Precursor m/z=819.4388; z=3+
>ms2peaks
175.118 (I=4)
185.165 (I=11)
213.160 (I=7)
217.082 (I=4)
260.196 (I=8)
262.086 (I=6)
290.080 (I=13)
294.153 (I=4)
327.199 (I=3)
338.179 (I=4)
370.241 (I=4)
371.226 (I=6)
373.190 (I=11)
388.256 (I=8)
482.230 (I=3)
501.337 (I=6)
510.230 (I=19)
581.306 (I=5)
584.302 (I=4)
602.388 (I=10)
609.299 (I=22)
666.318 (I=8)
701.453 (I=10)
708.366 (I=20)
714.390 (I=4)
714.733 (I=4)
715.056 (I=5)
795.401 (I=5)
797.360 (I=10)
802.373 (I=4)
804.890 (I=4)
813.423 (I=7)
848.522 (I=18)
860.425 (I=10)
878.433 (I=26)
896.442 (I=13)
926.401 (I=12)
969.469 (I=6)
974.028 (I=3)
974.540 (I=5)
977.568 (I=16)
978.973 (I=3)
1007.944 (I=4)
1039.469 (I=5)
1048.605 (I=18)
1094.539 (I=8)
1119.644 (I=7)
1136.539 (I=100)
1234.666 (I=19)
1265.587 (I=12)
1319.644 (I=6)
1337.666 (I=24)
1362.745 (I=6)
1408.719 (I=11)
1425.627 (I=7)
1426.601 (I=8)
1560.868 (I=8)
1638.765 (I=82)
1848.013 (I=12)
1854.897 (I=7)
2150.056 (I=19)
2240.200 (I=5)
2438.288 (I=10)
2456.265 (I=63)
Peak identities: 260.20 = y2 +LK, 388.26 = y3 +Q, 501.34 = y4 +I, 602.39 = y5 +T, 701.45 = y6 +V, 848.52 = y7 +F, 977.57 = y8 +E, 1048.61 = y9 +A, 1119.64 = y10 +A, 1234.67 = y11 +D, 1362.75 = y12 +K, 1560.87 = y14 +PT, 1848.01 = y17 +VST, 974.03 = y18^2+ +V, 714.39 = y19^3+ +H(+57.02), 2240.20 = y20 +V, 217.08 = b2 +SE, 510.23 = b4 +VH(+57.02), 609.30 = b5 +V, 708.37 = b6 +V, 795.40 = b7 +S, 896.44 = b8 +T, 1094.54 = b10 +PT, 1337.67 = b12 +KD, 1408.72 = b13 +A, 804.89 = b15^2+ +AE, 878.43 = b16^2+ +F, 1854.90 = b17 +V, 370.24 = y3-H2O, 371.23 = y3-NH3, 1319.64 = b12-H2O, 969.47 = b18-H2O^2+, 581.31 = a5, 813.42 = precursor-H2O^3+, 327.20 = internal PTK, 584.30 = internal PTKDAA
Candidate: SEVH(+57.02)VVSTPTKDAAEFVTIQLK (70%); or something else (30%)
Precursor neutral mass: 2455.295 Da

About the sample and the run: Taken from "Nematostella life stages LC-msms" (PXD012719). The sample under study is from Nematostella vectensis. Digestion: trypsin. Instrument = Q Exactive. The software merged each recognised isotope cluster into one peak at charge 1.